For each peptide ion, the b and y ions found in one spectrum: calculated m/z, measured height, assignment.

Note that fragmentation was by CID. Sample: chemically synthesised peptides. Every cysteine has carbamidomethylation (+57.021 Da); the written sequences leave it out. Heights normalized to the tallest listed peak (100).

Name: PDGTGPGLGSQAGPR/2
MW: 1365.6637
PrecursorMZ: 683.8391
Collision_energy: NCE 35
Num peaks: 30
213.09 5 b2
270.11 9 b3
272.17 4 y2
329.19 13 y3
371.16 10 b4
393.22 2 y8^2+
400.23 13 y4
421.73 2 y9^2+
428.18 6 b5
470.25 14 y10^2+
498.76 14 y11^2+
528.29 9 y5
549.29 3 y12^2+
577.80 25 y13^2+
615.32 20 y6
635.31 5 y14^2+
672.34 100 y7
695.34 4 b8
752.36 1 b9
785.43 18 y8
839.39 2 b10
842.45 11 y9
939.50 89 y10
967.45 3 b11
996.52 70 y11
1038.49 4 b12
1095.51 2 b13
1097.57 10 y12
1154.59 13 y13
1269.62 3 y14

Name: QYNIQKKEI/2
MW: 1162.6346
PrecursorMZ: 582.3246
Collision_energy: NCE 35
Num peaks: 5
389.24 30 y3
517.33 100 y4
518.30 30 y8^2+
872.52 10 y7
903.50 20 b7

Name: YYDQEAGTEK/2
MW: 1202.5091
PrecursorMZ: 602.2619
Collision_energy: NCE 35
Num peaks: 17
276.16 2 y2
327.13 19 b2
377.20 3 y3
434.22 12 y4
442.16 10 b3
505.26 15 y5
520.73 4 y9^2+
570.22 5 b4
634.30 13 y6
699.26 6 b5
762.36 14 y7
770.30 5 b6
827.32 1 b7
877.39 100 y8
928.37 1 b8
1040.45 7 y9
1057.41 2 b9

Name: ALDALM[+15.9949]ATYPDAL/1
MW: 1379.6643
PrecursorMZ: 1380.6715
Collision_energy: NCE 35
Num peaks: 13
415.22 4 y4
578.28 4 y5
631.31 4 b6
702.35 8 b7
750.37 2 y7
803.40 20 b8
897.40 4 y8
966.46 100 b9
1063.51 4 b10
1081.52 4 y10
1178.54 2 b11
1249.58 40 b12
1309.63 4 y12

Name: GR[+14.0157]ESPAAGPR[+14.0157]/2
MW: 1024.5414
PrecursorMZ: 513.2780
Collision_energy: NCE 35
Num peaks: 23
189.13 12 y1
228.15 14 b2
286.19 5 y2
291.67 10 y6^2+
306.66 2 b6^2+
335.19 3 y7^2+
342.18 2 b7^2+
343.21 22 y3
357.19 27 b3
370.69 7 b8^2+
399.71 2 y8^2+
414.25 22 y4
419.21 7 b9^2+
444.22 19 b4
485.28 86 y5
541.27 2 b5
582.34 96 y6
612.31 29 b6
669.37 100 y7
683.35 59 b7
740.37 81 b8
798.41 93 y8
837.42 38 b9

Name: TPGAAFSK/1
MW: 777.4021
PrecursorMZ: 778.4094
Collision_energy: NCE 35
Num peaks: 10
234.14 3 y2
327.17 2 b4
381.21 23 y3
398.20 10 b5
452.25 19 y4
523.29 16 y5
545.27 21 b6
580.31 100 y6
632.30 19 b7
677.36 16 y7